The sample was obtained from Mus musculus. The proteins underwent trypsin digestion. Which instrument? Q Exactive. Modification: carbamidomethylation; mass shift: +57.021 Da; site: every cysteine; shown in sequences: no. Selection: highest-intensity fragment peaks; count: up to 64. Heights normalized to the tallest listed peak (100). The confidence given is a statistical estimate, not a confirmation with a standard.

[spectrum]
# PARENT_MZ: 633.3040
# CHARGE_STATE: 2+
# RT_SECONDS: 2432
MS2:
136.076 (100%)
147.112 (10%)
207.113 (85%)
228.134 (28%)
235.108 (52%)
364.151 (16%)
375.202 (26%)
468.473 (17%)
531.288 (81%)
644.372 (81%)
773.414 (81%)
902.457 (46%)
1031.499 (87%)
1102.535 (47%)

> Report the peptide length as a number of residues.
Its length is 10 residues.

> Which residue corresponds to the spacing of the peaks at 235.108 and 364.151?
It works out to 129.043, which fits glutamate (E) (residue mass 129.043).

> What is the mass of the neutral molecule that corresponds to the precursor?
1264.593 Da, from (m/z − 1.00728) × 2.

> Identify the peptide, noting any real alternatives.
YAEEELEQVR
Match confidence: very strong, 99%

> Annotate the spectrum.
136.076: imm(Y), 207.113: a2, 228.134: internal-QV, 235.108: b2, 364.151: b3, 531.288: y4, 644.372: y5, 773.414: y6, 902.457: y7, 1031.499: y8, 1102.535: y9

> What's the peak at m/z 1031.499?
The m/z 1031.499 peak is y8, meaning the last 8 residues (EEELEQVR), charge 1+.

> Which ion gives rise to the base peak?
mz=136.076; ion=imm(Y); description=the immonium ion of tyrosine